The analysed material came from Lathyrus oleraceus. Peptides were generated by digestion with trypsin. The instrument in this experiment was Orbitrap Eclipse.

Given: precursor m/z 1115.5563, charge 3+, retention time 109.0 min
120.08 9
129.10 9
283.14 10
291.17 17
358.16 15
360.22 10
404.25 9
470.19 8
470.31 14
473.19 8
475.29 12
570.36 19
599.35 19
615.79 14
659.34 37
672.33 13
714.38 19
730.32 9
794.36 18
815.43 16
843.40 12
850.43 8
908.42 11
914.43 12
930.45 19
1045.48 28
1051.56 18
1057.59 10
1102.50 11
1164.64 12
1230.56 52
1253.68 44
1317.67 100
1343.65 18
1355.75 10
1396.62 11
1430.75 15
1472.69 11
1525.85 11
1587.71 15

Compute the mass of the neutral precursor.
3343.647 Da, the result of (m/z minus 1.00728) times 3.

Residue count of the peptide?
30 residues.

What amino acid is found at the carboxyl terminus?
Lysine (K).

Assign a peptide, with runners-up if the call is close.
RSILEDTDDGQLEDIDVIPNEEM[+15.9949]LLALSGK [high, 99%]

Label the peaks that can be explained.
129.10 is y1-H2O, 291.17 is y3, 358.16 is internal LED, 404.25 is y4, 470.19 is internal PNEE, 470.31 is b4, 473.19 is internal EDID, 475.29 is y5, 570.36 is y6-H2O, 599.35 is b5, 615.79 is b11²⁺, 659.34 is y12²⁺, 672.33 is b12²⁺, 714.38 is b6, 794.36 is b14²⁺, 815.43 is b7, 908.42 is b16²⁺, 930.45 is b8, 1045.48 is b9, 1102.50 is b10, 1230.56 is b11, 1253.68 is y12-CH4SO, 1317.67 is y12, 1343.65 is b12, 1430.75 is y13, 1472.69 is b13, 1587.71 is b14